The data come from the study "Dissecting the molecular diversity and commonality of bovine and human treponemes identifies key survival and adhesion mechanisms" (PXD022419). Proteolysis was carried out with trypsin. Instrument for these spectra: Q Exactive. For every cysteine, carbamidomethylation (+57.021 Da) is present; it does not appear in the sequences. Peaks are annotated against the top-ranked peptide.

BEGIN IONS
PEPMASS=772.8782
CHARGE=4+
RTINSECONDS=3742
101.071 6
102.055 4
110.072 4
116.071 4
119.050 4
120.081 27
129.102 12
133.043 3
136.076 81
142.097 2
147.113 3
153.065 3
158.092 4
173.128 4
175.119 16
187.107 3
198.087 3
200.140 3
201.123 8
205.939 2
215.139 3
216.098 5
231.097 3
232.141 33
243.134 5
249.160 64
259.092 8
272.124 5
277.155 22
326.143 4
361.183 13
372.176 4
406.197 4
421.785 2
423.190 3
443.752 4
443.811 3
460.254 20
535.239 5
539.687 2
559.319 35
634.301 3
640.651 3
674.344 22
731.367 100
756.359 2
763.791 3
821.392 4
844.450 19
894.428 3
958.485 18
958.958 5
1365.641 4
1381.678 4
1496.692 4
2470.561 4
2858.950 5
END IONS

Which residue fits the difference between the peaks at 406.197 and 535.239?
The interval measures 129.042 and matches glutamate (E), residue mass 129.043.

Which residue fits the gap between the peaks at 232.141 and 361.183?
Observed 129.042, residue mass 129.043, matched to glutamate (E).

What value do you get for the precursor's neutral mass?
Evaluating 4 × (m/z − 1.00728) gives 3087.484 Da.

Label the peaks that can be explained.
y1 +R 175.119 | y2 +G 232.141 | y3 +E 361.183 | y4 +V 460.254 | y5 +V 559.319 | y6 +D 674.344 | y7 +G 731.367 | y8 +I 844.450 | y9 +N 958.485 | b2 +YL 277.155 | b3 +E 406.197 | b4 +E 535.239 | b5 +V 634.301 | b14++ 894.428 | y1-NH3 158.092 | a2 249.160 | internal VT-CO 173.128 | internal NT-H2O 198.087 | internal VT 201.123 | internal LE-CO 215.139 | internal NT 216.098 | internal TE 231.097 | internal LE 243.134 | internal EE 259.092 | internal GDV 272.124 | internal LEE 372.176 | immonium Q 101.071 | immonium E 102.055 | immonium F 120.081 | immonium Y 136.076

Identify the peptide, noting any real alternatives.
* YLEEVTEKTRDEFFQNTNIGDVVEGR, probability 99%